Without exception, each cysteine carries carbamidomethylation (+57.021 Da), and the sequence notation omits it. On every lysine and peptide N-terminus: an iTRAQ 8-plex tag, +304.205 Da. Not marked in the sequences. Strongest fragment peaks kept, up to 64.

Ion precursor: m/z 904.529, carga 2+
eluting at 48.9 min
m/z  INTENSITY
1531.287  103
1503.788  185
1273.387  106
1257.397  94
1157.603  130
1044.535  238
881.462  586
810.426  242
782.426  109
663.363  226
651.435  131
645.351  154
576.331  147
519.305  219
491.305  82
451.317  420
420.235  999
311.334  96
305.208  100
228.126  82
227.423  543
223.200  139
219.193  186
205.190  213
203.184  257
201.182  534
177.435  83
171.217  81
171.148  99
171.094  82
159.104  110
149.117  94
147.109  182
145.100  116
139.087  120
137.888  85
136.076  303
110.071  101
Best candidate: DVGSFAYLSIK
Reliability: 90%
Mods: only the fixed ones
Molecular formula: C70[13C]14H134N18[15N]2O23
Monoisotopic mass: 1807.0341 Da
Share of listed intensity explained: 50%
Cleavages seen: 9 of 10
Protein: Sugar phosphate phosphatase (ARMT1, A0A452FYL1)
Residues whose order the peaks leave open: S9-I10
Peaks accounted for:
136.076 → immonium Y
420.235 → b1
451.317 → y1
491.305 → a2
519.305 → b2
576.331 → b3
645.351 → b4-H2O
651.435 → y3
663.363 → b4
810.426 → b5
881.462 → b6
1044.535 → b7
1157.603 → b8

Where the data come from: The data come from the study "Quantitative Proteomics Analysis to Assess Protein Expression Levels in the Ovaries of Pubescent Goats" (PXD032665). Sample: Capra hircus. Recorded for this sample: strain: Anhui white goat; material: ovary; itraq mix: prepubertal and pubertal ovaries. Proteins were subjected to digestion with trypsin. Measured on Q Exactive HF.